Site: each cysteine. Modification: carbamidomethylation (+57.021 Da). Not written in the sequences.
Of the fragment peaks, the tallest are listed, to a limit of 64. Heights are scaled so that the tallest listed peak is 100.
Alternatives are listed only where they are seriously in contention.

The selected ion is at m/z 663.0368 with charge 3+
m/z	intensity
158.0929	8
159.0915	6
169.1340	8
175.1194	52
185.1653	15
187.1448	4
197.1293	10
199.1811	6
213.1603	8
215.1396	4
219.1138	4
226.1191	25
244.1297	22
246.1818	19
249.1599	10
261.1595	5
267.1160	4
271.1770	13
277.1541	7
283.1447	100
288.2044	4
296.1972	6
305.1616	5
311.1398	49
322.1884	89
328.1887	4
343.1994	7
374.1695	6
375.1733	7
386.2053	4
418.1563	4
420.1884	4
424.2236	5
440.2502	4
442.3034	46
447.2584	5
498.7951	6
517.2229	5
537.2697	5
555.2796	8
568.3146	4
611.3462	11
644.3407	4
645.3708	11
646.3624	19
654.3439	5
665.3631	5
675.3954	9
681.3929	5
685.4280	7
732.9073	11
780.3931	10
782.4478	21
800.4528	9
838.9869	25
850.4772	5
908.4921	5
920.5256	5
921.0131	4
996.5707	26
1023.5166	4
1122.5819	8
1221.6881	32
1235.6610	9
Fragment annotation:
y2	246.1818
y4	442.3034
y6	685.4280
y7	800.4528
y9	996.5707
y9++	498.7951
y11	1221.6881
y11++	611.3462
y12++	675.3954
y13++	732.9073
y14++	782.4478
y15++	838.9869
y16++	920.5256
b2	311.1398
b3	424.2236
a2	283.1447
internal-PV-CO	169.1340
internal-IV-CO	185.1653
internal-PV	197.1293
internal-IV	213.1603
internal-PQ	226.1191
internal-DK	244.1297
internal-YI-CO	249.1599
internal-YI	277.1541
internal-PVV	296.1972
internal-IVD	328.1887
internal-VDK	343.1994
internal-VDKP	440.2502
internal-PQPVD	537.2697
internal-PVDKD	555.2796
internal-PQPVDK	665.3631
Rank 1: FYIVDKPQPVDKDPVVK (99%)
Modified residues: none
Elemental formula: C94H147N21O26
Intensity explained: 61%
Organism: Bombyx mori
Measured neutral mass: 1986.089 Da
Order not shown by the fragments: P7-Q8, P9-V10, K12-D13, P14-V15, V16-K17

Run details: The analysed material came from Bombyx mori. Conditions of this sample: material: whole animal; time: pupa, day 3 post-pupation; stage: pupa. The digest was prepared with trypsin. For these measurements the instrument was Orbitrap Exploris 480 and fragmentation was done by HCD.